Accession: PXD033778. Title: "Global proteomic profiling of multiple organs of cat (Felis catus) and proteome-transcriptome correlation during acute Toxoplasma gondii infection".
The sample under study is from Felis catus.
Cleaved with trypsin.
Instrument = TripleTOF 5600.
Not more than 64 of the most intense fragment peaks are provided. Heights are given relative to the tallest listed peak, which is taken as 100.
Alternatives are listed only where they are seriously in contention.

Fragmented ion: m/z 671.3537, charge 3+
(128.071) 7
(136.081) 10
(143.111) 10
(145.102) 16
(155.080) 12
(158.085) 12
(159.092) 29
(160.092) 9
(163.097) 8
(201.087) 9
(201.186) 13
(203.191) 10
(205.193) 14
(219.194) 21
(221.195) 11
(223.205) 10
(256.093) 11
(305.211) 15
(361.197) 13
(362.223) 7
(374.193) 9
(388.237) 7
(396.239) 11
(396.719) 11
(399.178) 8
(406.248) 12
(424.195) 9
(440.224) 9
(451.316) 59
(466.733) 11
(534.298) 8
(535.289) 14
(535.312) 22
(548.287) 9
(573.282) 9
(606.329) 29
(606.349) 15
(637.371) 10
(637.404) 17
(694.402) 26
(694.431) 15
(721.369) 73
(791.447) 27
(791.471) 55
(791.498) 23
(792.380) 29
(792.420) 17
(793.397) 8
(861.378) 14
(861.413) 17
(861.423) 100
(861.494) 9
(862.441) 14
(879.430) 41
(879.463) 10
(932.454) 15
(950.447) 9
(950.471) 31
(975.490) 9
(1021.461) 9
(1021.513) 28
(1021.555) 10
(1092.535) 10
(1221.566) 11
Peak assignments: 451.316 is y1 | 637.404 is y2 | 694.431 is y3 | 791.471 is y4 | 396.239 is y4^2 | 535.312 is b2 | 606.349 is b3 | 721.369 is b4 | 879.430 is b6 | 950.471 is b7 | 1021.513 is b8 | 1092.535 is b9 | 1221.566 is b10 | 861.423 is b6-18 | 932.454 is b7-18 | 155.080 is int(PG) | 201.087 is int(EA) | 159.092 is Imm-W | 305.211 is intact tag
Likeliest peptide: [iTRAQ8plex]-TEADASAAAEPGWK[iTRAQ8plex], probability 0.99
Monoisotopic mass: 2011.0472 Da
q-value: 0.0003
Neutral mass: 2011.039 Da